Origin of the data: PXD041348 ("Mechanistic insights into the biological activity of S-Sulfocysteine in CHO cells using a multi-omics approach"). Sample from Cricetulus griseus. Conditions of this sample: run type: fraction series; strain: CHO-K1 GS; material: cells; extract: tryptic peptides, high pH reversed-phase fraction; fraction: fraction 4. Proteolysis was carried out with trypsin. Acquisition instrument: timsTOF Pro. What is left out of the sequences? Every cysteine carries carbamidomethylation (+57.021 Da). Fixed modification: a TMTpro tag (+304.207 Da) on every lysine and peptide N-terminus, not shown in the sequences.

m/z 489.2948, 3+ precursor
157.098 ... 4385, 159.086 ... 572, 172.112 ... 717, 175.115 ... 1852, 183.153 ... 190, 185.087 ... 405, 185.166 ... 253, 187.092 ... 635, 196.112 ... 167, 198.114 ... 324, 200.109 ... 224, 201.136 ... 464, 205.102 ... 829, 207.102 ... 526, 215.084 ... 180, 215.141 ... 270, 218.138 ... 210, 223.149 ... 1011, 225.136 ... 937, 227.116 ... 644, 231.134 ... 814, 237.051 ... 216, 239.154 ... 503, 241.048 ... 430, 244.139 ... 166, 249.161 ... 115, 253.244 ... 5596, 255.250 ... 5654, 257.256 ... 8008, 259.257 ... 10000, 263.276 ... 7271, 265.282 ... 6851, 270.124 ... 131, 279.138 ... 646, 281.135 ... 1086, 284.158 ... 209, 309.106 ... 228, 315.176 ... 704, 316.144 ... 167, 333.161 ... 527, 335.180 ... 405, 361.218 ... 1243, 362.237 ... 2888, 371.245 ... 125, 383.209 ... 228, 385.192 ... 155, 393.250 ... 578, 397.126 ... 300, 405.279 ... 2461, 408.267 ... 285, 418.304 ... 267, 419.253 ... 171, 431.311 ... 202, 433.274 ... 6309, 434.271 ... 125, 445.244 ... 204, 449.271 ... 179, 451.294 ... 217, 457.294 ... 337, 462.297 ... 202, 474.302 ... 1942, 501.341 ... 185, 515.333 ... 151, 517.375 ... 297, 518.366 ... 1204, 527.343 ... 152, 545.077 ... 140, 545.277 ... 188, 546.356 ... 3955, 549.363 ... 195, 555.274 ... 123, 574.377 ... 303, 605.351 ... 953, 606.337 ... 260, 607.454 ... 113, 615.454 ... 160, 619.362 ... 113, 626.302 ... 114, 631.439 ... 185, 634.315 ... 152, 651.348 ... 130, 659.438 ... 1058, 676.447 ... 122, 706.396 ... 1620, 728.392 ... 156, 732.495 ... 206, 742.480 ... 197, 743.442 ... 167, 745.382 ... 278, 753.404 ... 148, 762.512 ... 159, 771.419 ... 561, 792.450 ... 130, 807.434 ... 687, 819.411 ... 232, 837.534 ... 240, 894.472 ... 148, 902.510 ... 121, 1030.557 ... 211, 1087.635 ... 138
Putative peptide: GAILTTMLVSR, high, 99%
Molecular formula: C58[13C]7H117N15[15N]2O18S; Calculated mass: 1464.8659 Da; Explained intensity: 26%; Backbone bonds with an ion: 8 of 10; Observed mass: 1464.863 Da
Marked peaks:
ion	m/z
y3	361.218
y4	474.302
y5	605.351
y6	706.396
y7	807.434
b1	362.237
b2	433.274
b3	546.356
b4	659.438
y2-H2O	244.139
y8-H2O	902.510
b5-H2O	742.480
b8-H2O	1087.635
a2	405.279
a3	518.366
internal TMLV	445.244